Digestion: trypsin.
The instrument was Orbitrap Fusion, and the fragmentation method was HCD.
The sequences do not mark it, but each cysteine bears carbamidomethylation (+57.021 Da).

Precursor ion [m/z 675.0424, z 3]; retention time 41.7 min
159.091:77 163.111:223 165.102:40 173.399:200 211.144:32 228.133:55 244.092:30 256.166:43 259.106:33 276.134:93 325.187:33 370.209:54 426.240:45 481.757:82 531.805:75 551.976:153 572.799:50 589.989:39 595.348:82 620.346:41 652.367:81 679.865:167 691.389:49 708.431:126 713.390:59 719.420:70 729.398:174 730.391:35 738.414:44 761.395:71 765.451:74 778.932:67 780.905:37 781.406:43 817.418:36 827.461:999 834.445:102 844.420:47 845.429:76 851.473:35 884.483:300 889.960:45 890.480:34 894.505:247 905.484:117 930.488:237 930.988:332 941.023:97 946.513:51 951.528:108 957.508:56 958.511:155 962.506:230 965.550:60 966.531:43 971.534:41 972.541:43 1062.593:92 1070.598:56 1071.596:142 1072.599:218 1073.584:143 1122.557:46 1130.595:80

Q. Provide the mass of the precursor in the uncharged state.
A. The value is 2022.105 Da, the product of (m/z − 1.00728) and 3.

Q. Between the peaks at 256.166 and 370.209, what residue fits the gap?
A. Gap: 114.043 | Match: asparagine (N) | Residue mass: 114.043

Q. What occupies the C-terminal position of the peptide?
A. Arginine [R].

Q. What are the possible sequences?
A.
1) AALNPVVTILVDCATRPGR: 0.99

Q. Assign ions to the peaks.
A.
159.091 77 ?
163.111 223 ?
165.102 40 y3²⁺
173.399 200 ?
211.144 32 ?
228.133 55 ?
244.092 30 ?
256.166 43 b3
259.106 33 ?
276.134 93 ?
325.187 33 int(LNP)
370.209 54 b4
426.240 45 ?
481.757 82 ?
531.805 75 ?
551.976 153 ?
572.799 50 y10²⁺
589.989 39 y16³⁺
595.348 82 ?
620.346 41 ?
652.367 81 ?
679.865 167 y12²⁺
691.389 49 ?
708.431 126 ?
713.390 59 ?
719.420 70 ?
729.398 174 y13²⁺
730.391 35 ?
738.414 44 ?
761.395 71 ?
765.451 74 ?
778.932 67 y14²⁺
780.905 37 ?
781.406 43 ?
817.418 36 y7
827.461 999 y15²⁺
834.445 102 ?
844.420 47 ?
845.429 76 ?
851.473 35 ?
884.483 300 y16²⁺
889.960 45 ?
890.480 34 ?
894.505 247 ?
905.484 117 ?
930.488 237 ?
930.988 332 ?
941.023 97 y17²⁺
946.513 51 ?
951.528 108 ?
957.508 56 ?
958.511 155 ?
962.506 230 ?
965.550 60 ?
966.531 43 ?
971.534 41 ?
972.541 43 ?
1062.593 92 ?
1070.598 56 ?
1071.596 142 ?
1072.599 218 ?
1073.584 143 ?
1122.557 46 ?
1130.595 80 ?